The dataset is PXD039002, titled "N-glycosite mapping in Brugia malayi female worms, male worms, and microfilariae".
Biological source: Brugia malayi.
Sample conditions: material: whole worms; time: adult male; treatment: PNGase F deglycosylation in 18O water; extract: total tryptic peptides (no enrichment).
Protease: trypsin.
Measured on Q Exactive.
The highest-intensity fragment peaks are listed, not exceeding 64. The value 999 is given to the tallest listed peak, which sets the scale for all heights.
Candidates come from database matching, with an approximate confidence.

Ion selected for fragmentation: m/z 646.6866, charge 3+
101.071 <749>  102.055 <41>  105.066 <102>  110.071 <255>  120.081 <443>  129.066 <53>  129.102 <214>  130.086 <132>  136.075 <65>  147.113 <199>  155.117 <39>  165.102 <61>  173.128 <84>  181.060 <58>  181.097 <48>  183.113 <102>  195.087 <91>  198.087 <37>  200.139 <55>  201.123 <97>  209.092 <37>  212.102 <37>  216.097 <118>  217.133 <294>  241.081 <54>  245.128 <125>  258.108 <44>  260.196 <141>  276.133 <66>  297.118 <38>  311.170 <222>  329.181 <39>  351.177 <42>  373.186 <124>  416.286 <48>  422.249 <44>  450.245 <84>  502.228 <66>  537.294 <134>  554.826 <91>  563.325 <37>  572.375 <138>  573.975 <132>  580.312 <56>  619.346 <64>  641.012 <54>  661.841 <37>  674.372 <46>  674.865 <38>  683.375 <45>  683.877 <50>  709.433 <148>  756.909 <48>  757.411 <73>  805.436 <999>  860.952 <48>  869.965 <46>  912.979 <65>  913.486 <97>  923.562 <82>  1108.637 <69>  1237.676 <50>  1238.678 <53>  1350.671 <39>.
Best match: ISQPFQEGQTIHGVGVIK
Reliability: confident
Elemental formula: C87H140N24O26
Monoisotopic mass: 1937.0371 Da
Precursor mass error: +0.5 ppm
Cleavages seen: 13 of 17
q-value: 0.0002
Taxon: Brugia malayi
Observed mass: 1937.038 Da
Residues the ladder does not order: G8-Q9, T10-I11, G13-V14, G15-V16
Ion assignments: immonium Q 101.07, immonium E 102.06, immonium H 110.07, immonium F 120.08, y1-H2O 129.10, y1-NH3 130.09, y1 147.11, a2 173.13, b2-H2O 183.11, internal-HG 195.09, internal-SQ-H2O 198.09, b2 201.12, internal-SQ 216.10, internal-PF-CO 217.13, internal-PF 245.13, internal-QE 258.11, y2 260.20, internal-FQ 276.13, b3-H2O 311.17, b3 329.18, internal-HGVG 351.18, internal-QPF 373.19, y4 416.29, internal-PFQE 502.23, y15+++ 537.29, y11++ 554.83, y6 572.38, y12++ 619.35, precursor-NH3+++ 641.01, y13-H2O++ 674.37, y13-NH3++ 674.87, y13++ 683.38, y13++ 13C 683.88, y7 709.43, y14++ 756.91, y14++ 13C 757.41, y15++ 805.44, y16-NH3++ 860.95, y17++ 912.98, y17++ 13C 913.49, y9 923.56, y11 1108.64, y12 1237.68, y12 13C 1238.68